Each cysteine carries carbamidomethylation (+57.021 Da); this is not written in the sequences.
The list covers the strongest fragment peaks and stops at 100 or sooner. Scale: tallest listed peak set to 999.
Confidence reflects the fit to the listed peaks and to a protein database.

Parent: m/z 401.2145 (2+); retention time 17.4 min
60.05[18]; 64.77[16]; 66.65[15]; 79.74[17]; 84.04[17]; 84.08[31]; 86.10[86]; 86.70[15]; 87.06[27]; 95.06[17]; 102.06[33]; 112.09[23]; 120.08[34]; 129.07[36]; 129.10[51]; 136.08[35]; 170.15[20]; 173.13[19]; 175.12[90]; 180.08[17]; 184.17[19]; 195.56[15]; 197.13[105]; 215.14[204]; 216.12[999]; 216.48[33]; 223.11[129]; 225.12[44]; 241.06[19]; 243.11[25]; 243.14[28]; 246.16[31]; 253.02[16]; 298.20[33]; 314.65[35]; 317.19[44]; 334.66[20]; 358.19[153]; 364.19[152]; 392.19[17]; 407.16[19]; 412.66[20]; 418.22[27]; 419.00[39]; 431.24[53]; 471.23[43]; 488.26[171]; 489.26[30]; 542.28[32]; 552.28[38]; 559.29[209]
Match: ELAGNAAR, secure, 99%
Chemical formula: C32H56N12O12; Specificity: one end was not made by the enzyme; Stretches of unproven order: E1-L2
Interpreted peaks:
175.12 → y1
246.16 → y2
317.19 → y3
431.24 → y4
216.12 → y4²⁺
488.26 → y5
559.29 → y6
243.14 → b2
471.23 → y5-NH3
542.28 → y6-NH3
225.12 → b2-H2O
102.06 → a1
215.14 → a2
129.07 → internal AG
243.11 → internal AGN
84.04 → imm E-H2O
86.10 → imm L/I
87.06 → imm N
112.09 → imm R-NH3

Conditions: The sample was sourced from Mus musculus. The enzyme used for digestion was trypsin. Fragmentation by HCD; spectra measured on Q Exactive HF.